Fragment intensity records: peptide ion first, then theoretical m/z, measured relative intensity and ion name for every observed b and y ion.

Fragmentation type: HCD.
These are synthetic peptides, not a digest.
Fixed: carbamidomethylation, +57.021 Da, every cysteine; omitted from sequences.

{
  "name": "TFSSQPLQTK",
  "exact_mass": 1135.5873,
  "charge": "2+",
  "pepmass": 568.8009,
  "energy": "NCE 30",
  "mz": [147.113, 248.160, 249.123, 336.155, 376.219, 489.303, 586.356, 801.446, 888.479],
  "intensity": [38, 10, 55, 9, 9, 6, 85, 23, 100],
  "annotation": ["y1", "y2", "b2", "b3", "y3", "y4", "y5", "y7", "y8"]
}

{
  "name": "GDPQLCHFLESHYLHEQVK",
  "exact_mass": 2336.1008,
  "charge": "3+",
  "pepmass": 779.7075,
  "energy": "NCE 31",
  "mz": [147.113, 173.056, 246.181, 374.240, 398.167, 503.282, 527.277, 570.793, 753.425, 765.391, 833.920, 913.936, 916.489, 970.478, 1034.507, 1053.548, 1083.033, 1140.580],
  "intensity": [53, 23, 15, 17, 19, 20, 56, 25, 60, 37, 52, 100, 100, 99, 19, 19, 20, 43],
  "annotation": ["y1", "b2", "y2", "y3", "b4", "y4", "y8++", "y9++", "y6", "y12++", "y13++", "y14++", "y7", "y15++", "y16++", "y8", "y17++", "y9"]
}

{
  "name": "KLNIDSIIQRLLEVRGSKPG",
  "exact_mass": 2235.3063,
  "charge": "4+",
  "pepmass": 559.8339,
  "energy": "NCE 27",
  "mz": [173.092, 242.186, 350.709, 356.229, 528.314, 551.665, 584.340, 590.007, 627.702, 665.716, 688.748, 703.411, 768.959, 884.507, 968.571],
  "intensity": [18, 7, 100, 3, 3, 34, 10, 13, 16, 75, 24, 80, 52, 8, 4],
  "annotation": ["y2", "b2", "y7++", "b3", "y10++", "y15+++", "b5", "y16+++", "y17+++", "y18+++", "b18+++", "y19+++", "b13++", "y16++", "b17++"]
}

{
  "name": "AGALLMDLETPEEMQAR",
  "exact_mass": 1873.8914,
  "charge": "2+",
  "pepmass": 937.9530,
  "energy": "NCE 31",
  "mz": [129.066, 175.119, 200.103, 313.187, 374.215, 426.271, 505.255, 634.298, 672.339, 860.393, 961.441, 1090.483, 1203.567, 1318.594, 1449.635, 1562.719],
  "intensity": [3, 16, 34, 54, 4, 25, 13, 11, 14, 100, 67, 61, 43, 72, 72, 20],
  "annotation": ["b2", "y1", "b3", "b4", "y3", "b5", "y4", "y5", "b7", "y7", "y8", "y9", "y10", "y11", "y12", "y13"]
}

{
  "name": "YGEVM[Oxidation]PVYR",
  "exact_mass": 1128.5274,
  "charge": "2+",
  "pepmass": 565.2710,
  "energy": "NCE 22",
  "mz": [175.119, 221.092, 267.655, 338.182, 341.173, 350.135, 390.707, 437.251, 449.203, 455.229, 483.739, 534.303, 596.238, 681.339, 780.407, 792.360, 909.450, 955.423, 966.471],
  "intensity": [7, 26, 1, 11, 4, 46, 11, 2, 23, 11, 9, 100, 34, 69, 41, 5, 16, 3, 30],
  "annotation": ["y1", "b2", "y4++", "y2", "y5++", "b3", "y6++", "y3", "b4", "y7++", "y8++", "y4", "b5", "y5", "y6", "b7", "y7", "b8", "y8"]
}

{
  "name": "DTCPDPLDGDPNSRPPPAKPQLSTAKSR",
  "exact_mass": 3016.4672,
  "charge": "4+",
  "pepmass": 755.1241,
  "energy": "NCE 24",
  "mz": [217.082, 377.113, 494.283, 589.192, 644.697, 702.047, 740.389, 778.084, 810.435, 848.777, 881.128, 934.471, 966.542, 987.558, 1052.567, 1110.080],
  "intensity": [2, 12, 3, 2, 16, 9, 8, 2, 46, 8, 100, 4, 4, 2, 1, 2],
  "annotation": ["b2", "b3", "y9++", "b5", "y18+++", "y20+++", "y21+++", "y22+++", "y23+++", "y24+++", "y25+++", "y26+++", "y18++", "y9", "y20++", "y21++"]
}

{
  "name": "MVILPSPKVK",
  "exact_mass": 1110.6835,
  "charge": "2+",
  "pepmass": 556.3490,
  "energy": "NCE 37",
  "mz": [147.113, 231.116, 246.181, 328.211, 344.200, 374.276, 384.753, 457.284, 471.329, 558.361, 655.414, 768.498, 881.582, 980.650],
  "intensity": [5, 100, 7, 10, 29, 3, 2, 1, 50, 10, 73, 21, 18, 2],
  "annotation": ["y1", "b2", "y2", "y6++", "b3", "y3", "y7++", "b4", "y4", "y5", "y6", "y7", "y8", "y9"]
}

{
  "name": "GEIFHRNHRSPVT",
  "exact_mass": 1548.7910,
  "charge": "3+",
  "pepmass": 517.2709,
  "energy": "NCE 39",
  "mz": [110.071, 120.066, 187.071, 300.155, 316.187, 370.696, 403.219, 427.717, 483.765, 496.246, 552.294, 559.320, 574.297, 584.283, 617.813, 625.829, 666.339, 682.371, 696.379, 715.874, 810.422, 854.427, 991.486],
  "intensity": [17, 32, 55, 12, 5, 1, 6, 1, 14, 3, 93, 13, 8, 2, 14, 100, 3, 57, 8, 3, 12, 2, 1],
  "annotation": ["immonium H", "y1", "b2", "b3", "y3", "b6++", "y4", "b7++", "y8++", "b8++", "y9++", "y5", "b9++", "b5", "b10++", "y10++", "b11++", "y11++", "y6", "b12++", "y7", "b7", "b8"]
}

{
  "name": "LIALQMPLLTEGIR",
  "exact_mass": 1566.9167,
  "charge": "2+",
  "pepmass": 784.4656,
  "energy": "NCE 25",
  "mz": [175.119, 227.175, 298.213, 345.224, 411.297, 449.771, 474.267, 515.292, 539.355, 575.315, 579.321, 635.863, 670.396, 671.382, 688.399, 727.924, 767.448, 801.483, 880.532, 898.536, 993.617, 1029.576, 1094.664, 1157.635, 1270.719, 1341.756],
  "intensity": [2, 15, 32, 3, 12, 2, 3, 1, 14, 8, 4, 5, 19, 10, 4, 1, 1, 2, 2, 100, 2, 47, 1, 35, 8, 14],
  "annotation": ["y1", "b2", "b3", "y3", "b4", "y8++", "y4", "y9++", "b5", "y5", "y10++", "y11++", "b6", "y12++", "y6", "y13++", "b7", "y7", "b8", "y8", "b9", "y9", "b10", "y10", "y11", "y12"]
}

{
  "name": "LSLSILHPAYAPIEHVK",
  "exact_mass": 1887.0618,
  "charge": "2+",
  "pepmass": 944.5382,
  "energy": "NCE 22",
  "mz": [314.207, 383.240, 401.239, 514.324, 627.408, 631.338, 687.880, 722.420, 744.422, 753.422, 764.466, 787.938, 793.457, 821.951, 844.480, 871.485, 887.996, 932.556, 956.520, 1027.557, 1095.620, 1124.610, 1166.657, 1261.669, 1374.753, 1505.836, 1642.895],
  "intensity": [2, 9, 2, 8, 7, 12, 7, 9, 4, 2, 64, 6, 7, 26, 5, 67, 2, 3, 5, 3, 6, 100, 12, 28, 14, 10, 3],
  "annotation": ["b3", "y3", "b4", "b5", "b6", "y11++", "y12++", "y6", "y13++", "b14++", "b7", "y14++", "y7", "b15++", "y15++", "b16++", "y16++", "b9", "y8", "y9", "b10", "y10", "b11", "y11", "y12", "b14", "b15"]
}

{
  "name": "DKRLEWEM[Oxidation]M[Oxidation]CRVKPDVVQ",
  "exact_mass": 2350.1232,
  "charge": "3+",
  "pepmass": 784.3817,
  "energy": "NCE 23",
  "mz": [147.076, 244.129, 246.145, 345.213, 400.230, 557.293, 697.833, 833.879, 855.394, 897.926, 1003.966, 1053.500, 1054.508, 1103.034],
  "intensity": [100, 16, 52, 4, 5, 20, 5, 10, 5, 20, 14, 19, 30, 28],
  "annotation": ["y1", "b2", "y2", "y3", "b3", "y5", "y11++", "b12++", "y13++", "b13++", "b15++", "b16++", "y16++", "b17++"]
}